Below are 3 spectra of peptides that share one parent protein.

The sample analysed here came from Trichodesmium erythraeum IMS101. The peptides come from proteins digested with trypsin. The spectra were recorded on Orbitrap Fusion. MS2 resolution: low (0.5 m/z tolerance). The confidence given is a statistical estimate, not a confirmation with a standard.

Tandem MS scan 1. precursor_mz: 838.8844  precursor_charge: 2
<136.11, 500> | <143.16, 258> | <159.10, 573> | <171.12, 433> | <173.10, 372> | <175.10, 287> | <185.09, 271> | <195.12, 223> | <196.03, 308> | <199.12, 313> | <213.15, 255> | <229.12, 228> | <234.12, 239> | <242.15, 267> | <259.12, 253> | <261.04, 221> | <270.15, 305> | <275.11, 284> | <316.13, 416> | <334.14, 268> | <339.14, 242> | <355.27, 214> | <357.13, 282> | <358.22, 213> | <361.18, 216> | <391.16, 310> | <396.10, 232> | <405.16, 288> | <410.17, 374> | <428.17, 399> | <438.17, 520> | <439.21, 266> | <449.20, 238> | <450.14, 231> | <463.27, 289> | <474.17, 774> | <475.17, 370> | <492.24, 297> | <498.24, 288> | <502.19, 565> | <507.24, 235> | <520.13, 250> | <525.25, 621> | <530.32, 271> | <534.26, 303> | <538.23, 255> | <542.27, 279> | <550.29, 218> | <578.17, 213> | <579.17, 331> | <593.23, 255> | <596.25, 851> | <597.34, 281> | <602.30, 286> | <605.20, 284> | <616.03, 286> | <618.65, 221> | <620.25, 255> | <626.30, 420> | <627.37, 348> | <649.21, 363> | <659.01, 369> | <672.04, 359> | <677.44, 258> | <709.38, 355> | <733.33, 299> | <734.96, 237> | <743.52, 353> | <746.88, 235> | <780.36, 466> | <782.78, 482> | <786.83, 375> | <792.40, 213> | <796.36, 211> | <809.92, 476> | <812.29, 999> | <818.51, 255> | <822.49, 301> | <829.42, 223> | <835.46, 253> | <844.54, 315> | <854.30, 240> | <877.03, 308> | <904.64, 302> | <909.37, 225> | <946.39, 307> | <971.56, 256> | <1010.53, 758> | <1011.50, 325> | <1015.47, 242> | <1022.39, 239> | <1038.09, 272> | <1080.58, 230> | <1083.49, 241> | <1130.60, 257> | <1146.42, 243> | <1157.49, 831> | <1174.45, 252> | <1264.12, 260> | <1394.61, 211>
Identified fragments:
y2 +QK 275.11
y3 +Y 438.17
y4 +S 525.25
y5 +A 596.25
y6 +I 709.38
y7 +A 780.36
y7++ 391.16
y8 +E 909.37
y9 +T 1010.53
y10 +F 1157.49
b3 +EM[+15.9949]G 334.14
b4 +W 520.13
y4-H2O 507.24
b2-H2O 259.12
b3-H2O 316.13
b4-H2O 502.19
b5-H2O 649.21
a4 492.24
Y immonium 136.11
W immonium 159.10
y5 iso1 597.34
y9 iso1 1011.50
Peptide: EM[+15.9949]GWFTEAIASYQK
Estimated probability: 99%

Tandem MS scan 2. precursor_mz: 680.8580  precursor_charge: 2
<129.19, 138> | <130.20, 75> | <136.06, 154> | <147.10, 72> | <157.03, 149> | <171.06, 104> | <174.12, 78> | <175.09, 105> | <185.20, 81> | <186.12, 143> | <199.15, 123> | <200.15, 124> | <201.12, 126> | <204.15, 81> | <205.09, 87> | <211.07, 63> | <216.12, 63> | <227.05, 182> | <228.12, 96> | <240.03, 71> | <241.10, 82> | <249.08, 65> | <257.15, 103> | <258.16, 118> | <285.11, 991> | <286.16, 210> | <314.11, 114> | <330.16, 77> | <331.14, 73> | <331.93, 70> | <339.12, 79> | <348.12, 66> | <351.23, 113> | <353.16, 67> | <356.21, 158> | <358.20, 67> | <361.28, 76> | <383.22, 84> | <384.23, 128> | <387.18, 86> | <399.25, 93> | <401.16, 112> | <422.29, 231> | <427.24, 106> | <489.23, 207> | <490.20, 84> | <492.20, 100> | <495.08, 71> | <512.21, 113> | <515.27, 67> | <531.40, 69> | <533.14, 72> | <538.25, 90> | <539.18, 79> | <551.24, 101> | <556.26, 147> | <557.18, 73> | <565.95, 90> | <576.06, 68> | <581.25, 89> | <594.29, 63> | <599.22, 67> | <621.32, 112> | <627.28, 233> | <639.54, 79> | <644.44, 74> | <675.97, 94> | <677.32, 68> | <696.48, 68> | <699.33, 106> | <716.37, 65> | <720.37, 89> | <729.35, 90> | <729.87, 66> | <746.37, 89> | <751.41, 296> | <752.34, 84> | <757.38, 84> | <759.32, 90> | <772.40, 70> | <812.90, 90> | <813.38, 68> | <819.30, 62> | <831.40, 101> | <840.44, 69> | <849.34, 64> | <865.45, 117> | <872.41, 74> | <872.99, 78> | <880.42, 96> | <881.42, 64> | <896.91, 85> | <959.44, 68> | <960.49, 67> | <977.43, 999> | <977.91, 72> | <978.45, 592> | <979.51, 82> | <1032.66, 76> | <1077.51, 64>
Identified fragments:
y1 +K 147.10
y2 +G 204.15
y3 +F 351.23
y4 +A 422.29
y5 +E 551.24
y7 +SL 751.41
y8 +E 880.42
y9 +P 977.43
y9++ 489.23
b2 +VG 157.03
b3 +Q 285.11
b4 +V 384.23
y2-H2O 186.12
y9-H2O 959.44
a3 257.15
a4 356.21
a2 or y1-H2O 129.19
y7 iso1 752.34
y8 iso1 881.42
Peptide: VGQVPESLEAFGK
Estimated probability: 99%

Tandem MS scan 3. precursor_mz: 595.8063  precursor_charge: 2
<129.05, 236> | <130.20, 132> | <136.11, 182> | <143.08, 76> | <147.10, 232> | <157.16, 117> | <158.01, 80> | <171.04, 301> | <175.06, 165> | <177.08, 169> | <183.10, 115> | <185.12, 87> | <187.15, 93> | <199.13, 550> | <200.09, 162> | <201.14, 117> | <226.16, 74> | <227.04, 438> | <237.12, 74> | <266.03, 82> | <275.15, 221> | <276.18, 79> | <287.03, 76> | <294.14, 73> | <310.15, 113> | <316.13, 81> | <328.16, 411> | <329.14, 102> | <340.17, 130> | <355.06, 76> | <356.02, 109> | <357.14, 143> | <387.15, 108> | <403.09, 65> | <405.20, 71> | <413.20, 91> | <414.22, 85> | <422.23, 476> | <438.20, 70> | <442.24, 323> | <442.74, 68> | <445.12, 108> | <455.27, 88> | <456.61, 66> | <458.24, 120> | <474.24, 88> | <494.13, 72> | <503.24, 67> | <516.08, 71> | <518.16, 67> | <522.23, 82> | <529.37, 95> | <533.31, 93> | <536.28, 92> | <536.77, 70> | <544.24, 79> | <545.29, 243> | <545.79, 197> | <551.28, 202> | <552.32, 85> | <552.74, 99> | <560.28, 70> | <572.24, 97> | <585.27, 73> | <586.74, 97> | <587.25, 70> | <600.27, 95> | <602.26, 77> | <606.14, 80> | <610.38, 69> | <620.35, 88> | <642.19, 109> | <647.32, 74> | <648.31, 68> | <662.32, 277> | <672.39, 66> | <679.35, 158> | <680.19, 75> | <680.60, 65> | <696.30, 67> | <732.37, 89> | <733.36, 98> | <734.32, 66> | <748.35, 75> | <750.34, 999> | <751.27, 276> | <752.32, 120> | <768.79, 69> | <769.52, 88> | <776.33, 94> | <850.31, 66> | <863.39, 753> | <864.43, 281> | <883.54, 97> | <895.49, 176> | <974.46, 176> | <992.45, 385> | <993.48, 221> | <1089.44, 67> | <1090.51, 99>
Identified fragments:
y1 +K 147.10
y3 +GA 275.15
y4 +F 422.23
y5 +E 551.28
y6 +Q 679.35
y6++ 340.17
y7 +A 750.34
y8 +I 863.39
y9 +E 992.45
y10++ +P 545.29
b2 +TP 199.13
b3 +E 328.16
y1-H2O 129.05
y4-NH3 405.20
y5-H2O 533.31
y6-NH3 662.32
y7-H2O 732.37
y7-NH3 733.36
y9-H2O 974.46
b3-H2O 310.15
a2 171.04
a4 413.20
precursor-H2O++ 586.74
y5 iso1 552.32
y6 iso1 680.19
y7 iso1 751.27
y8 iso1 864.43
y9 iso1 993.48
Peptide: TPEIAQEFGAK
Estimated probability: 99%

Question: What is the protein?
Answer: Glycosyl transferase, family 2 (Tery_3371, Q10Z51).

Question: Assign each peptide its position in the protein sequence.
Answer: TPEIAQEFGAK (41-51), EMGWFTEAIASYQK (322-335), VGQVPESLEAFGK (357-369).

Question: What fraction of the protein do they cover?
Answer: The covered part amounts to 38 of 396 residues (10%).